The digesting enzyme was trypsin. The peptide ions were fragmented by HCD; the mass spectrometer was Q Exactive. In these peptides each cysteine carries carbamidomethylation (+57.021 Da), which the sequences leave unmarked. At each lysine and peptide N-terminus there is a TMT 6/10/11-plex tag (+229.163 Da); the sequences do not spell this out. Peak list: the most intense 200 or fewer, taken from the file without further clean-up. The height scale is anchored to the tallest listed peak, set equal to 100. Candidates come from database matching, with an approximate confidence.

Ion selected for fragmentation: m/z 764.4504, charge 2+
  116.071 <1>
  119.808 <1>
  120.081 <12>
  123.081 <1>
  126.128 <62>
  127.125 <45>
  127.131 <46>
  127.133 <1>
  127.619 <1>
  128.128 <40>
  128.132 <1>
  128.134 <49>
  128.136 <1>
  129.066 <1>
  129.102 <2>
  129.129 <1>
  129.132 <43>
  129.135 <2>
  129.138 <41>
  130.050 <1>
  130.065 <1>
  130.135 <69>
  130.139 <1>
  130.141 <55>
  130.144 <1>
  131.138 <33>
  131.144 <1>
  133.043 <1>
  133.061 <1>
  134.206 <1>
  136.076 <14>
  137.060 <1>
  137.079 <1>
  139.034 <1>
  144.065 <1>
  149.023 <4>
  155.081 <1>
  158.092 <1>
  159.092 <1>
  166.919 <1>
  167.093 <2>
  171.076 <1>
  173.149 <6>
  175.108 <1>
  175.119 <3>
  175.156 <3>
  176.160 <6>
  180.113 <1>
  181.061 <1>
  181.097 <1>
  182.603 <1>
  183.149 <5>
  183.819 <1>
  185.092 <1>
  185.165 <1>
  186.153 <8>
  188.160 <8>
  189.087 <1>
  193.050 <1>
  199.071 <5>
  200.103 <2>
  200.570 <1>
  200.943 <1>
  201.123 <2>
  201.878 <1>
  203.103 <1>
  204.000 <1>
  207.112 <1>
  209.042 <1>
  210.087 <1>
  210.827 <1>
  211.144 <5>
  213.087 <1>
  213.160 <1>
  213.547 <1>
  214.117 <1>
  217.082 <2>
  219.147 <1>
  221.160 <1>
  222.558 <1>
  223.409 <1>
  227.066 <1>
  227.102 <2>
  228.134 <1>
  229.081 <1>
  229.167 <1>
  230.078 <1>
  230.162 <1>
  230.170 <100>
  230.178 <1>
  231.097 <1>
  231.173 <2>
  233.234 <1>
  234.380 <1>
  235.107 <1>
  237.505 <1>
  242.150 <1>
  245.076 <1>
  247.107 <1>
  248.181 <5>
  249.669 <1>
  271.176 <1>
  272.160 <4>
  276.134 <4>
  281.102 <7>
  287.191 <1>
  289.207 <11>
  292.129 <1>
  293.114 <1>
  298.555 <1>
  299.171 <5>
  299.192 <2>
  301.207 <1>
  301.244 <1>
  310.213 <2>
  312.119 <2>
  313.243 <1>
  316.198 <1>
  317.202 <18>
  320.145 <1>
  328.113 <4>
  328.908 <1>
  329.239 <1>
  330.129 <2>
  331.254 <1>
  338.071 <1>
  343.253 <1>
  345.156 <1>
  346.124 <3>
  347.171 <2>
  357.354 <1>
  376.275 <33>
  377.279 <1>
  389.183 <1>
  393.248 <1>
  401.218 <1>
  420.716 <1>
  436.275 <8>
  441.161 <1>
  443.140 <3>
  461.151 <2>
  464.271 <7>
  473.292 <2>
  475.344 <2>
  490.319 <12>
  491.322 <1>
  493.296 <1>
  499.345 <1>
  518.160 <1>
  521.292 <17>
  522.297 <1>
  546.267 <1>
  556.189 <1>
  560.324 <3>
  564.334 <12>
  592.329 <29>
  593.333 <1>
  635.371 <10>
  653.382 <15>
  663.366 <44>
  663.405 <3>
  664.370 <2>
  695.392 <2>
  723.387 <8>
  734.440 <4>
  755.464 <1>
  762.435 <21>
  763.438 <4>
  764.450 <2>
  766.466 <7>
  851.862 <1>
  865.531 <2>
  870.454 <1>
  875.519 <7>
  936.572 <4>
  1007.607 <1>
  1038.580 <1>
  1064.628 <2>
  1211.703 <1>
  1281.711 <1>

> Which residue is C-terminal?
Residue: lysine (K).

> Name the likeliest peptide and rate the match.
SFGAAVIYNK
Conf.: confident

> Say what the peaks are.
F immonium 120.081 | reporter 126.128 | reporter 127.125 | reporter 127.131 | reporter 127.133 | reporter 128.128 | reporter 128.132 | reporter 128.134 | reporter 128.136 | int GA 129.066 | reporter 129.129 | reporter 129.132 | reporter 129.135 | reporter 129.138 | reporter 130.135 | reporter 130.139 | reporter 130.141 | reporter 130.144 | reporter 131.138 | reporter 131.144 | Y immonium 136.076 | Y immonium isotope 137.079 | int VI-CO 185.165 | int GAA 200.103 | int VI 213.160 | tag ion 230.170 | tag ion isotope 231.173 | int AAV 242.150 | int FGA 276.134 | a1 289.207 | int GAAV 299.171 | b1 317.202 | int FGAA 347.171 | y1 376.275 | y1 isotope 377.279 | a2 436.275 | b2 464.271 | y2-NH3 473.292 | y2 490.319 | y2 isotope 491.322 | a3 493.296 | b3 521.292 | b3 isotope 522.297 | a4 564.334 | b4 592.329 | b4 isotope 593.333 | y3-H2O 635.371 | y3 653.382 | b5 663.366 | b5 isotope 664.370 | a6 734.440 | b6 762.435 | b6 isotope 763.438 | precursor 2+ 764.450 | y4 766.466 | y5 865.531 | b7 875.519 | y6 936.572 | y7 1007.607 | b8 1038.580 | y8 1064.628 | y9 1211.703

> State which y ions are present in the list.
y1, y2, y3, y4, y5, y6, y7, y8 and y9.

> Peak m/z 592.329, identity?
m/z 592.329, ion b4, the first 4 residues (SFGA), charge 1+.

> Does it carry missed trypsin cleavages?
There are none.

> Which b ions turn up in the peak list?
b1, b2, b3, b4, b5, b6, b7 and b8.